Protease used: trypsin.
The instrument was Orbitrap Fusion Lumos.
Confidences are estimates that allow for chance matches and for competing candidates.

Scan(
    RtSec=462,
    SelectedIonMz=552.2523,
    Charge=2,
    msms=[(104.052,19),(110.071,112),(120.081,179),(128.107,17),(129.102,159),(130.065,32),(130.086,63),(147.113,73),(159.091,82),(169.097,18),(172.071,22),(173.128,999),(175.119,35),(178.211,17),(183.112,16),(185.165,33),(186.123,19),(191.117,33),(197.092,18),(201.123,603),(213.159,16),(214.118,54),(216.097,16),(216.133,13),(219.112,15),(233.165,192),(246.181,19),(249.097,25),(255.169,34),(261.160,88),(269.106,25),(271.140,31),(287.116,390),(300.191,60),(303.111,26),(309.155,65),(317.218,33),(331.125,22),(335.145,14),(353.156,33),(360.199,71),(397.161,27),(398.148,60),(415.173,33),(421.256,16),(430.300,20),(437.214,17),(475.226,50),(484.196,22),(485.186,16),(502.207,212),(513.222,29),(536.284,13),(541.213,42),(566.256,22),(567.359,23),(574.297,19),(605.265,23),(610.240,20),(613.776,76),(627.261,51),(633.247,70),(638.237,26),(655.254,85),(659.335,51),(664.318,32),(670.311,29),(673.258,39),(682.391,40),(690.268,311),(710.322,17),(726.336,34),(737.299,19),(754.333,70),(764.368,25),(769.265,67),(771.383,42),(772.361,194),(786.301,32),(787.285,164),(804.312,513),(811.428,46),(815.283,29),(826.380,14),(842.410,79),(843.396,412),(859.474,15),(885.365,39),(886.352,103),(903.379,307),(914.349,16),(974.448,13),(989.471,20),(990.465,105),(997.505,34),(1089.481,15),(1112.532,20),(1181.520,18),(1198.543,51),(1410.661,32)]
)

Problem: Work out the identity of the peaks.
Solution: 287.116 [y2], 415.173 [y3], 502.207 [y4], 633.247 [y5], 690.268 [y6], 804.312 [y7], 903.379 [y8], 201.123 [b2], 300.191 [b3], 269.106 [y2-H2O], 398.148 [y3-NH3], 484.196 [y4-H2O], 786.301 [y7-H2O], 787.285 [y7-NH3], 885.365 [y8-H2O], 886.352 [y8-NH3], 183.112 [b2-H2O], 173.128 [a2], 172.071 [int(NG)], 185.165 [int(LV-CO)], 186.123 [int(VN-CO)], 213.159 [int(LV)], 214.118 [int(VN)], 216.097 [int(SQ)], 271.140 [int(VNG)], 303.111 [int(NGM)], 335.145 [int(SQH-H2O)], 353.156 [int(SQH)], 104.052 [M immonium], 110.071 [H immonium]

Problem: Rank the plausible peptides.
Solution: SLVNGMSQHM
Conf.: confident, 99%

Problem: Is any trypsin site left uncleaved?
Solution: There are none.

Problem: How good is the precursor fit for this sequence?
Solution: The deviation from the calculated m/z of 552.2523 is +0.1 ppm.